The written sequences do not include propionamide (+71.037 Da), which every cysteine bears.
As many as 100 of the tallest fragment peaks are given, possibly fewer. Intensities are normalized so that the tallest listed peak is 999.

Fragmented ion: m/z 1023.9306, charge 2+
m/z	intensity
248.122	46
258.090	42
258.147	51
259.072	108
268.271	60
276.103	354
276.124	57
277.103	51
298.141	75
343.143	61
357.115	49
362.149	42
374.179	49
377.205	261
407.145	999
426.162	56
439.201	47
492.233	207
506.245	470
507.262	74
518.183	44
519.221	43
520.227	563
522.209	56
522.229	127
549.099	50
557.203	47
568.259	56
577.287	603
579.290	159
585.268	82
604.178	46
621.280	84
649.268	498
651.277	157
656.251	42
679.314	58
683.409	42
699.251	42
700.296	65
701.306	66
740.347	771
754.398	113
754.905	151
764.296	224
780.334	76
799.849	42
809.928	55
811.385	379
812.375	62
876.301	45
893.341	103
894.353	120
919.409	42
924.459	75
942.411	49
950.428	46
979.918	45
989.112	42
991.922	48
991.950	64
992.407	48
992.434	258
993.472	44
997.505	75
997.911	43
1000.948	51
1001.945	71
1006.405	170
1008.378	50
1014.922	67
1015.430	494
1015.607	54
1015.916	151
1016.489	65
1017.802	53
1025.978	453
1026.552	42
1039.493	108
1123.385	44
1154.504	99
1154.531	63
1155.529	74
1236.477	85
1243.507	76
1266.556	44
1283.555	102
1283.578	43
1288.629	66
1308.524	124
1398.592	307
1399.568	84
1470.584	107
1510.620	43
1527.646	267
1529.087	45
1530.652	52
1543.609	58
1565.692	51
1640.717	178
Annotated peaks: y3 +TEK = 377.205; y4 +E = 506.245; y5 +A = 577.287; y6 +Y = 740.347; y7 +A = 811.385; y8 +L = 924.459; y9 +D = 1039.493; y10 +D = 1154.531; y11 +E = 1283.555; y12 +D = 1398.592; y13 +E = 1527.646; y14 +L = 1640.717; y16(2+) +QM = 950.428; b2 +M[+15.9949]Q = 276.103; b3 +M = 407.145; b4 +L = 520.227; b5 +E = 649.268; b6 +D = 764.296; b7 +E = 893.341; b8 +D = 1008.378; b9 +D = 1123.385; b10 +L = 1236.477; b12 +AY = 1470.584; y2-H2O = 258.147; y11-NH3 = 1266.556; y13-NH3 = 1510.620; b2-H2O = 258.090; b2-NH3 = 259.072; b3-CH4SO = 343.143; b5-CH4SO = 585.268; b6-CH4SO = 700.296; b7-NH3 = 876.301; a4 = 492.233; precursor-H2O(2+) = 1014.922; precursor-NH3(2+) = 1015.430; y10 isotope = 1155.529
Possible identities:
#1 M[+15.9949]QMLEDEDDLAYAETEK (firm)
Modifications: oxidation on M1
Share of listed intensity explained: 62%
Backbone bonds with an ion: 14 of 16
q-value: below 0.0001
Precursor neutral mass: 2045.847 Da
Order not shown by the fragments: T15-K17

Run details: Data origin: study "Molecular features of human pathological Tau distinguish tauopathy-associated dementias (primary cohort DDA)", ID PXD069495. The material is from Homo sapiens. Proteins were subjected to digestion with trypsin. The experiment used timsTOF Pro as its mass spectrometer.